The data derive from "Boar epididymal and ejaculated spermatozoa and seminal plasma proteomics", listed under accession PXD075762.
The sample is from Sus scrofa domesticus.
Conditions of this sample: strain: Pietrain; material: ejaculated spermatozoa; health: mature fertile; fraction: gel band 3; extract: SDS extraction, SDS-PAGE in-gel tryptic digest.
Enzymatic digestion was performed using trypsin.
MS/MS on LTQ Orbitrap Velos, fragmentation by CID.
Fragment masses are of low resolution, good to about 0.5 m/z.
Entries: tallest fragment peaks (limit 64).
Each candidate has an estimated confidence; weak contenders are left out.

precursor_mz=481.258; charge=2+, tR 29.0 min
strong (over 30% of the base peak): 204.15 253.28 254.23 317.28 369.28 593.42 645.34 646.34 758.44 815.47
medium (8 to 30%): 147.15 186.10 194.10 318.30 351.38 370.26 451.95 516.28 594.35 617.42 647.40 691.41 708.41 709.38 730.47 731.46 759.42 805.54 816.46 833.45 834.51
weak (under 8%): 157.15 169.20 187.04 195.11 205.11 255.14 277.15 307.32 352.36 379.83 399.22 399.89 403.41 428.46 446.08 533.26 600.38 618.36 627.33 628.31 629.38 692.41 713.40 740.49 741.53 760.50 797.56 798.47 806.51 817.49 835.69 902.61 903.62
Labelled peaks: 147.15 [y1+ +K], 204.15 [y2+ +G], 317.28 [y3+ +L], 593.42 [y5+ +FE], 708.41 [y6+ +D], 805.54 [y7+ +P], 403.41 [y7++], 254.23 [b2+ +RP], 369.28 [b3+ +D], 516.28 [b4+ +F], 645.34 [b5+ +E], 758.44 [b6+ +L], 815.47 [b7+ +G], 186.10 [y2-H2O+], 691.41 [y6-NH3+], 351.38 [b3-H2O+], 627.33 [b5-H2O+], 628.31 [b5-NH3+], 740.49 [b6-H2O+], 797.56 [b7-H2O+], 798.47 [b7-NH3+], 730.47 [a6+], 370.26 [b3+ iso1], 594.35 [y5+ iso1], 646.34 [b5+ iso1], 692.41 [y6-NH3+ iso1], 709.38 [y6+ iso1], 759.42 [b6+ iso1], 806.51 [y7+ iso1], 816.46 [b7+ iso1]
Candidate sequences:
1. RPDFELGK: 99%
Chemical formula: C43H68N12O13 | Explained intensity: 74% | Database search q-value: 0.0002